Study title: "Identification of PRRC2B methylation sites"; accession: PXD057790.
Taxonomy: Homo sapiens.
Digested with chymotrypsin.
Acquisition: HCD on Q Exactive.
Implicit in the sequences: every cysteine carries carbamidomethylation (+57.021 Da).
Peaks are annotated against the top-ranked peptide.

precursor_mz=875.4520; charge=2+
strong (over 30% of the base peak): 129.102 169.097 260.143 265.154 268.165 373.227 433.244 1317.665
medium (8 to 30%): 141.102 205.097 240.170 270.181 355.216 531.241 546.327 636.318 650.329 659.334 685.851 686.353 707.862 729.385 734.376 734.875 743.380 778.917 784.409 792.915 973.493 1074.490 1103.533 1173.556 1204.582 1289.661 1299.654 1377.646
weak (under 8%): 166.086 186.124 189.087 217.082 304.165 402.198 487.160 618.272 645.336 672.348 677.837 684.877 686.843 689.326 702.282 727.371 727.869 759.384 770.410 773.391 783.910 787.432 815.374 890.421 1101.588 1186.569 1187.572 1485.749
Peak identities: {"166.086": "y1 +F", "265.154": "y2 +V", "433.244": "y4 +PA", "546.327": "y5 +L", "217.082": "b2 +SE", "402.198": "b4 +KG", "531.241": "b5 +E", "618.272": "b6 +S", "890.421": "b9 +SGK", "1103.533": "b11 +NV", "1204.582": "b12 +T", "1317.665": "b13 +L", "659.334": "b13^2", "707.862": "b14^2 +P", "1485.749": "b15 +A", "743.380": "b15^2", "792.915": "b16^2 +V", "1186.569": "b12-H2O", "1299.654": "b13-H2O", "650.329": "b13-H2O^2", "734.376": "b15-H2O^2", "783.910": "b16-H2O^2", "784.409": "b16-NH3^2", "189.087": "a2", "1289.661": "a13", "141.102": "int. PA-CO", "169.097": "int. PA", "186.124": "int. KG", "268.165": "int. PAV", "734.875": "b15-H2O^2 13C"}
Leading candidate: SEKGESSGKNVTLPAVF [near certain]
Modifications: none | Formula: C76H124N20O27 | Mass error: -2.9 ppm | Matched intensity: 61% | Backbone bonds with an ion: 11 of 16 | Observed mass: 1748.889 Da | Order not fixed by the main ion series: S1-E2, K3-G4, S7-K9, N10-V11